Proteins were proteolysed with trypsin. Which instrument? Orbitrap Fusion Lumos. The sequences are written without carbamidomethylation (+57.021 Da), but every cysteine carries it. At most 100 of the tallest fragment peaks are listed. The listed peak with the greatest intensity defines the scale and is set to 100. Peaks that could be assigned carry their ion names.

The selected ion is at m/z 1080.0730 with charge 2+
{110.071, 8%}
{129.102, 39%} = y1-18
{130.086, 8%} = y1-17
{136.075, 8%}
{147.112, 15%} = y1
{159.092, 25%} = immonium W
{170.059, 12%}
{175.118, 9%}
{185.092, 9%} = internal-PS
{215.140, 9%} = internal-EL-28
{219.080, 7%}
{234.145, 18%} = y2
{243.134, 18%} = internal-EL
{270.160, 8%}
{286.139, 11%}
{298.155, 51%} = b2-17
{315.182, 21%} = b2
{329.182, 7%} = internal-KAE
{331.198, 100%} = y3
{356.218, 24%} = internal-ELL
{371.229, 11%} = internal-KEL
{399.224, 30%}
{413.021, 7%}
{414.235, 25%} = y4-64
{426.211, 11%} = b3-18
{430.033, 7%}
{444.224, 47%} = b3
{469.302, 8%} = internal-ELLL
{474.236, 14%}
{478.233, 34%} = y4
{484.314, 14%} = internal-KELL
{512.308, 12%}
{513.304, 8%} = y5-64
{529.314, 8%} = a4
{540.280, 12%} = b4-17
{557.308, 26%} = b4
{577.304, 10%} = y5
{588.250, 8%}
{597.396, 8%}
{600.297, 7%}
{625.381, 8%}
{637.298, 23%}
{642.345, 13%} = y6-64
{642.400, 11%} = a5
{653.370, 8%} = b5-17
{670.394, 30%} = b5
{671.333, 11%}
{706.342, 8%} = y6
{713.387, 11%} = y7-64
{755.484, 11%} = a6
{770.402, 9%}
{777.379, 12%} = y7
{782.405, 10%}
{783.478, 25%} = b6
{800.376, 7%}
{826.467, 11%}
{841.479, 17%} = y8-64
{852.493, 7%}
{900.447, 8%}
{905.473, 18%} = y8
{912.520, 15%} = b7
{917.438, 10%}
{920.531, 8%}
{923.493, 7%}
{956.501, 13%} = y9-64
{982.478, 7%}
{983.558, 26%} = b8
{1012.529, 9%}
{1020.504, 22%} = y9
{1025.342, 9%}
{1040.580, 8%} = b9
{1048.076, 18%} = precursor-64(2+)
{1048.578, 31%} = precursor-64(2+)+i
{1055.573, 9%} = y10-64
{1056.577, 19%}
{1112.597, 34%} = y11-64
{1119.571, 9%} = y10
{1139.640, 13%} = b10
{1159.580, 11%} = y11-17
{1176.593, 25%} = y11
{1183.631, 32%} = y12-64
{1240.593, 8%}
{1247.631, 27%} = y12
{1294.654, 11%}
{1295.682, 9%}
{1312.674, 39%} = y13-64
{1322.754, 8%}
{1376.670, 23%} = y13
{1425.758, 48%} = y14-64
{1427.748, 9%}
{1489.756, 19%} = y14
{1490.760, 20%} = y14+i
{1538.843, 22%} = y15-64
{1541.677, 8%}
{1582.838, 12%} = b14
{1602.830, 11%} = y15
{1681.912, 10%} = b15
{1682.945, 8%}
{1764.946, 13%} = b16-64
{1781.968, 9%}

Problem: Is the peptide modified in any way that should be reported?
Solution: The answer is yes: oxidation on M16.

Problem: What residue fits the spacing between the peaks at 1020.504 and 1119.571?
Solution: Subtraction gives 99.067, which matches the residue mass of valine (V) (99.068).

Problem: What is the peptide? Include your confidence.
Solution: WKELLLEAGVDKAEVM[Oxidation]PSK (confidence 99%)

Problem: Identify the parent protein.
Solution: M20/M25/M40 family peptidase (PIOMA14_I_1925, A0A0T7AN73), residues 45 to 63; the same sequence is also encoded elsewhere (other genes: 2).

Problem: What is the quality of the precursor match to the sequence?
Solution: The computed m/z is 1080.0745; the error is therefore -1.4 ppm.